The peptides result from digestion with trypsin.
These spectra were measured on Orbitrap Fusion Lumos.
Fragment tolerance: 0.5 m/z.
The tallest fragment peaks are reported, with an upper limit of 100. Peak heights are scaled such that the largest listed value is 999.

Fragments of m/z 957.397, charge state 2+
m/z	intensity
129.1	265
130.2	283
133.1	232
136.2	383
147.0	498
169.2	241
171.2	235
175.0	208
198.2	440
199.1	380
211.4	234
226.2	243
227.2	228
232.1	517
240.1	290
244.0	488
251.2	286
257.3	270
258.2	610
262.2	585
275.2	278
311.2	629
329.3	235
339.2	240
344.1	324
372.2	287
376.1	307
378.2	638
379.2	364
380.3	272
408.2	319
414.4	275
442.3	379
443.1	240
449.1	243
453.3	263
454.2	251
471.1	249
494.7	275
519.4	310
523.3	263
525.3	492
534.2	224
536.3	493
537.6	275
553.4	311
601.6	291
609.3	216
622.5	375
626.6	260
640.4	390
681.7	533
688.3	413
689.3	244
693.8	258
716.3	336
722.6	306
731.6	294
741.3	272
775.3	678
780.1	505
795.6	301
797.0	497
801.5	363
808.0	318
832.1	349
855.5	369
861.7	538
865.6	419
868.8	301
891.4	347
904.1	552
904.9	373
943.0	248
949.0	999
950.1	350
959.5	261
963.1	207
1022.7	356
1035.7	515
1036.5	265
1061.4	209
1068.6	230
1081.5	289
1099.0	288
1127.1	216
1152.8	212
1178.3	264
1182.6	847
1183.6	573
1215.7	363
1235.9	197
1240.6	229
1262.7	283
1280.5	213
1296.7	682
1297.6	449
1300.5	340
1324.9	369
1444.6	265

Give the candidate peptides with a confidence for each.
EGGLNM[Oxidation]NFMESYFCQK [very high]

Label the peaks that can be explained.
  1182.6 y9+
  1296.7 y10+
  775.3 y6+
  378.2 y3+
  1183.6 y9+ iso1
  1035.7 y8+
  147.0 y1+
  525.3 y4+
  244.0 b3+
  1297.6 y10+ iso1
  688.3 y5+
  136.2 imm. Y
  722.6 y11++
  275.2 y2+
  257.3 y2-H2O+
  129.1 y1-H2O+
  1036.5 y8+ iso1
  453.3 b5-H2O+
  471.1 b5+
  689.3 y5+ iso1
  226.2 b3-H2O+
  169.2 b2-H2O+
  339.2 b4-H2O+
  329.3 a4+

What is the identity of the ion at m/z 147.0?
You are looking at y1+ at m/z 147.0, which corresponds to the last residue (K), charge 1+.

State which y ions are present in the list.
y1, y2, y3, y4, y5, y6, y8, y9, y10 and y11.

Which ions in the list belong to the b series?
b3 and b5.

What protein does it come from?
Desmoglein-1 (DSG1, Q02413), residues 686 to 701.